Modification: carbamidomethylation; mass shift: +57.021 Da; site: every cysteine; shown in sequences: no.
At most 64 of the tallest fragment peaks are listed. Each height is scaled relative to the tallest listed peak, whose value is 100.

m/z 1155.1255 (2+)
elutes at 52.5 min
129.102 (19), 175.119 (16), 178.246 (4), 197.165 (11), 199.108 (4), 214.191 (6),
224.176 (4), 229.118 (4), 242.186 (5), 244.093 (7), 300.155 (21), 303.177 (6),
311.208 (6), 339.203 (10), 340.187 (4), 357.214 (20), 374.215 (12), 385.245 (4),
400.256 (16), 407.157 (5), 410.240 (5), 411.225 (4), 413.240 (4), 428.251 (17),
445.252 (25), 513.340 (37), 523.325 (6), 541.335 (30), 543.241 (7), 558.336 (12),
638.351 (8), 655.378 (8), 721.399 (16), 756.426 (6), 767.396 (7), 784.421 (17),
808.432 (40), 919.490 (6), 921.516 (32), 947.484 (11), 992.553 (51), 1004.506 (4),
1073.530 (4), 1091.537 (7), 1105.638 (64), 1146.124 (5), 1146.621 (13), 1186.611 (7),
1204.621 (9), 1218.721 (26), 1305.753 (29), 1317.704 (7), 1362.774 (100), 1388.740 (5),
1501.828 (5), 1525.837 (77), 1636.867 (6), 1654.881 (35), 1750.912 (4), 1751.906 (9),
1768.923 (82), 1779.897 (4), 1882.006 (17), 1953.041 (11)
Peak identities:
y1	175.119
y2	303.177
y3	374.215
y4	445.252
y5	558.336
y6	721.399
y7	808.432
y8	921.516
y9	992.553
y10	1105.638
y11	1218.721
y12	1305.753
y13	1362.774
y14	1525.837
y15	1654.881
y16	1768.923
y17	1882.006
y18	1953.041
b2	242.186
b3	357.214
b4	428.251
b5	541.335
b6	655.378
b7	784.421
b8	947.484
b9	1004.506
b10	1091.537
b11	1204.621
b12	1317.704
b13	1388.740
b14	1501.828
y15-18	1636.867
y16-18	1750.912
b2-18	224.176
b3-18	339.203
b3-17	340.187
b4-18	410.240
b4-17	411.225
b5-18	523.325
b6-17	638.351
b7-17	767.396
b10-18	1073.530
b11-18	1186.611
a2	214.191
a4	400.256
a5	513.340
a7	756.426
a8	919.490
precursor-18^2	1146.124
precursor-17^2	1146.621
internal LD	229.118
internal NE	244.093
internal LDA	300.155
internal SILA	385.245
internal NEY	407.157
internal LDAI	413.240
Suggested sequence: KLDAINEYGSILALSYIAAQR (99%)
Mods: none
Elemental formula: C104H169N27O32
Theoretical neutral mass: 2308.2427 Da
Matched intensity: 94%
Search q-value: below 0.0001
Measured neutral mass: 2308.236 Da

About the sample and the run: The origin of the sample is Prevotella intermedia ATCC 25611 = DSM 20706. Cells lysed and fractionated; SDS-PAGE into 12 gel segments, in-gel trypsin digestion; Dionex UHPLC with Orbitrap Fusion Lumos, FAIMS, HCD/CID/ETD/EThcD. Conditions of this sample: strain: ATCC 25611. Protease for the digest: trypsin. The peptides were measured on Orbitrap Fusion Lumos.